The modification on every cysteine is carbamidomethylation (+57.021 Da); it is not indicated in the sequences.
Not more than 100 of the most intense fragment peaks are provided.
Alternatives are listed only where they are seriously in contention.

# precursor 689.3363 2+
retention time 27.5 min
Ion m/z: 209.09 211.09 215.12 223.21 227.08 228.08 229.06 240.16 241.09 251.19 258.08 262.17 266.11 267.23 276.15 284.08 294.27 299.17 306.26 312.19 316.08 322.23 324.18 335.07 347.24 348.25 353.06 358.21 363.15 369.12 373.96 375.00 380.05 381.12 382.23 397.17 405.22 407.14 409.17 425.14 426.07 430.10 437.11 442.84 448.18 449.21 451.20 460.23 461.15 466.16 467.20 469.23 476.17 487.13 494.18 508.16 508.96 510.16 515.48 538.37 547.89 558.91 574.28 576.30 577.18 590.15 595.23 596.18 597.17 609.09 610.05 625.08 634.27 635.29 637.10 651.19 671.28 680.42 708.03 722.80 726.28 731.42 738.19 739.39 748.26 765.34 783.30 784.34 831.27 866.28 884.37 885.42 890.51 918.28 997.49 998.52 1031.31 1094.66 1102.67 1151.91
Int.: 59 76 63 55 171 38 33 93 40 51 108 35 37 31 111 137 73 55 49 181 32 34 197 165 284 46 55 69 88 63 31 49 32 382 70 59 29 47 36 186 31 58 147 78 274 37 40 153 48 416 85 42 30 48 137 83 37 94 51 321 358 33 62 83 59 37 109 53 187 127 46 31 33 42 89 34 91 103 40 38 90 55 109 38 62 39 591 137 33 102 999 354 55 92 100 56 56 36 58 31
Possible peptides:
  EN[Ammonia-loss]GPITGEHIAEK	75%
Observed mass: 1376.658 Da
Peak assignments: {"b2-H2O": 209.09, "b2": 227.08, "y2-H2O": 258.08, "b3-H2O": 266.11, "y2": 276.15, "b3": 284.08, "y3": 347.24, "a4": 353.06, "b4-H2O": 363.15, "b4": 381.12, "b4+i": 382.23, "y4": 460.23, "y4+i": 461.15, "a5": 466.16, "b5-H2O": 476.17, "b5": 494.18, "y10^2": 547.89, "y11^2": 576.30, "b6": 595.23, "b6+i": 596.18, "y5": 597.17, "b7-H2O": 634.27, "b7-NH3": 635.29, "precursor-H2O^2": 680.42, "y6": 726.28, "y7-H2O": 765.34, "y7": 783.30, "y7+i": 784.34, "y8": 884.37, "y8+i": 885.42, "b9": 918.28, "y9": 997.49, "y9+i": 998.52}

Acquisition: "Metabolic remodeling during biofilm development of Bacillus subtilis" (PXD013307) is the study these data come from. Species: Bacillus subtilis subsp. subtilis NCIB 3610 = ATCC 6051 = DSM 10. Sample conditions: strain: NCIB 3610; material: pellicle biofilm cells; time: 28 h. Proteins were cut into peptides with trypsin. For these spectra the fragmentation method was HCD. The fragment scans are low resolution (about ±0.5 m/z).